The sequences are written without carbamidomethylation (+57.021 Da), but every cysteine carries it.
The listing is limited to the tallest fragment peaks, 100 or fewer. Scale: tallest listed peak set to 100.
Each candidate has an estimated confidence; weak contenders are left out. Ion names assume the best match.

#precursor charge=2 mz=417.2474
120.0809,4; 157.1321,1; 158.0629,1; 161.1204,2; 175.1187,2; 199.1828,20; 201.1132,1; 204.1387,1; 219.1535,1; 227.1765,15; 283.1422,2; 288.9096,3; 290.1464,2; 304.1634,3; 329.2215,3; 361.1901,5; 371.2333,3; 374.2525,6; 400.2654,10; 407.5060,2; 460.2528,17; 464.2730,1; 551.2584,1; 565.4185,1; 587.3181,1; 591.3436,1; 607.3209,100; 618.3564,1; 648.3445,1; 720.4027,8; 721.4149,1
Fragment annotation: 120.0809 is immonium F, 175.1187 is y1, 199.1828 is a2, 227.1765 is b2, 290.1464 is y2, 304.1634 is y5++, 361.1901 is y3, 460.2528 is y4, 607.3209 is y5, 720.4027 is y6
Putative IDs:
  LLFVADR [confident]
Theoretical neutral mass: 832.4807 Da
Explained intensity: 79%
Bonds covered: 6 of 6
Protein: COP9 signalosome complex subunit 1 like (CEY00_Acc14584, A0A2R6QS73)
Protein positions: 67-73
Observed mass: 832.480 Da

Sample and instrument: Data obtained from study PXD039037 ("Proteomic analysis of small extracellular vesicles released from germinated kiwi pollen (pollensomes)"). Sampled organism(s): Actinidia chinensis. EVs pelleted by ultracentrifugation (100000 g) from germination medium, lysed in RIPA, S-trap trypsin digestion, RP-HPLC (C18 microflow) on TripleTOF 6600+, data-dependent acquisition (Top 30). Experimental condition: material: extracellular vesicles from pollen; treatment: germinated pollen; medium: germination medium (10% sucrose, boric acid, calcium nitrate). enzyme=trypsin. Measurements were performed with TripleTOF 6600 as the instrument.